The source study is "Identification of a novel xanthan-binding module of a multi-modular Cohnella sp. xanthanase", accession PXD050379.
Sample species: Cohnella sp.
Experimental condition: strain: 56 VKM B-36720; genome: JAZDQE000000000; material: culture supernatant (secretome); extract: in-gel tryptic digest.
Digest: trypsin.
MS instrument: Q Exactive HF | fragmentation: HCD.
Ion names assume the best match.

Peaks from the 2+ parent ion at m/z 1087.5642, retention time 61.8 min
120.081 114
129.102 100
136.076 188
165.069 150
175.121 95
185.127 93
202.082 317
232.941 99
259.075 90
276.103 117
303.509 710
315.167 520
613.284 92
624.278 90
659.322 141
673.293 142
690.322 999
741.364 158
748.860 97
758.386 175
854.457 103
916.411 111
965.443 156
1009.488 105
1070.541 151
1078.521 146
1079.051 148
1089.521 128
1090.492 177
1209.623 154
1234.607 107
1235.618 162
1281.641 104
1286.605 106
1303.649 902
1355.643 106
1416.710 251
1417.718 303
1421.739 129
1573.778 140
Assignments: 120.081 (imm. F), 129.102 (y1-H2O), 202.082 (b2), 315.167 (b3), 659.322 (b7), 673.293 (y6-NH3), 690.322 (y6), 741.364 (b8-NH3), 758.386 (b8), 854.457 (b9-NH3), 965.443 (y8), 1079.051 (p-NH3++), 1286.605 (y11-NH3), 1303.649 (y11), 1416.710 (y12), 1417.718 (y12 isotope)
ID: SNLVGMGVLPLQFQPGNGW(diox)K - outside chance, 35%
Observed mass: 2173.114 Da